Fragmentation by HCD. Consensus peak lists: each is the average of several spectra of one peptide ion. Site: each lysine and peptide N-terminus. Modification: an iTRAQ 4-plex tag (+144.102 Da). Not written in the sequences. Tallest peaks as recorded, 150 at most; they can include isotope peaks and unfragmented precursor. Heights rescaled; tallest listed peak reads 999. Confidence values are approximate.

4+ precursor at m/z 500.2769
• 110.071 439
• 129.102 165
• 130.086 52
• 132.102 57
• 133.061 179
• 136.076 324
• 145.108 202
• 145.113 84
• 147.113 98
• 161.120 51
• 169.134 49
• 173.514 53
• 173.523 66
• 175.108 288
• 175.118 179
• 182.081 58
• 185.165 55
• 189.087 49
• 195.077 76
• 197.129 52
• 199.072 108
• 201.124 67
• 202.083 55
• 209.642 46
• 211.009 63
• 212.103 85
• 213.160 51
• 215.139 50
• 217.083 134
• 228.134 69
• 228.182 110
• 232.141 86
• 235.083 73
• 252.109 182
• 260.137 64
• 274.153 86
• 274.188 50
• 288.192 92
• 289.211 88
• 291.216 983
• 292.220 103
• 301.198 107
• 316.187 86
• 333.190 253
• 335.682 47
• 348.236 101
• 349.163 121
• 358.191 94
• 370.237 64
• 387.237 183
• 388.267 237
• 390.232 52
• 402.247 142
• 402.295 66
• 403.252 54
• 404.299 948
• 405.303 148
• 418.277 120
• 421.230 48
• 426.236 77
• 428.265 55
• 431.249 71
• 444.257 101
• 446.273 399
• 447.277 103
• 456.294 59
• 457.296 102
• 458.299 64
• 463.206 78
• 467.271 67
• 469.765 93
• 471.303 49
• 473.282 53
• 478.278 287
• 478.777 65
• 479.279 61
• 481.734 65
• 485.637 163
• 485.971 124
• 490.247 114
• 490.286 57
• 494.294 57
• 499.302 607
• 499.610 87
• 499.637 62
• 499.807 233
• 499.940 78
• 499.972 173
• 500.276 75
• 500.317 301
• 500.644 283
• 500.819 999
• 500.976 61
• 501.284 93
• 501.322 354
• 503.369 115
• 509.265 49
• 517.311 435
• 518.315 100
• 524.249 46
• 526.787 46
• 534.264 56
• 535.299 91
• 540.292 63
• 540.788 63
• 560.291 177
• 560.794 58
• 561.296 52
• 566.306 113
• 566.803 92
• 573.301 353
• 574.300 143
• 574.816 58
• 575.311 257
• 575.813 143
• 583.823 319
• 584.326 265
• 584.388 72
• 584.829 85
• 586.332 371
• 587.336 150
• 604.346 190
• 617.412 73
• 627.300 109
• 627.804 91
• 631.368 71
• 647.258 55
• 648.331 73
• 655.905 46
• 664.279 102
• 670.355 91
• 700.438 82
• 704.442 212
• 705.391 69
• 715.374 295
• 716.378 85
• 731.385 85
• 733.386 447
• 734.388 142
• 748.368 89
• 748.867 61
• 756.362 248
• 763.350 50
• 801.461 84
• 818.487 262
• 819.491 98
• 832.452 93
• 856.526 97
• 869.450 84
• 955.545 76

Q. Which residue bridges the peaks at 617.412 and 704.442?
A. The peaks are 87.030 apart, matching serine (S) with residue mass 87.032.

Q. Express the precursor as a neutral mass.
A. 1997.078 Da, i.e. (m/z − 1.00728) × 4.

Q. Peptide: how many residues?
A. Length: 16 residues.

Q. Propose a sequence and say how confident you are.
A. STIASEVPNHNSNVLK
Chance of being right: 0.99
Close rivals: none

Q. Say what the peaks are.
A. 110.071 [Imm-H]; 145.108 [intact tag]; 169.134 [internal-VP-CO]; 185.165 [internal-VL-CO]; 189.087 [internal-SE-CO]; 197.129 [internal-VP]; 199.072 [internal-SE-H2O]; 202.083 [internal-NS]; 212.103 [internal-PN]; 213.160 [internal-VL]; 215.139 [internal-TI]; 217.083 [internal-SE]; 232.141 [b1]; 252.109 [internal-NH]; 274.188 [y1-NH3]; 291.216 [y1]; 292.220 [y1 iso1]; 333.190 [b2]; 349.163 [internal-PNH]; 404.299 [y2]; 405.303 [y2 iso1]; 418.277 [a3]; 428.265 [b3-H2O]; 446.273 [b3]; 447.277 [b3 iso1]; 463.206 [internal-PNHN]; 469.765 [y7-NH3++]; 478.278 [y7++]; 478.777 [y7++ iso1]; 479.279 [y7++ iso2]; 500.276 [p++++]; 503.369 [y3]; 517.311 [b4]; 518.315 [b4 iso1]; 526.787 [y8-NH3++]; 535.299 [y8++]; 574.816 [y9-H2O++]; 575.311 [y9-NH3++]; 575.813 [y9-NH3++ iso1]; 583.823 [y9++]; 584.326 [y9++ iso1]; 584.829 [y9++ iso2]; 586.332 [b5-H2O]; 587.336 [b5-H2O iso1]; 604.346 [b5]; 617.412 [y4]; 664.279 [internal-PNHNSN]; 704.442 [y5]; 705.391 [a6]; 715.374 [b6-H2O]; 716.378 [b6-H2O iso1]; 733.386 [b6]; 734.388 [b6 iso1]; 748.368 [b13++]; 748.867 [b13++ iso1]; 801.461 [y6-NH3]; 818.487 [y6]; 819.491 [y6 iso1]; 832.452 [b7]; 955.545 [y7]

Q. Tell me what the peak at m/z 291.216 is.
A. Ion: y1. m/z: 291.216. Corresponds to the last residue (K), charge 1+.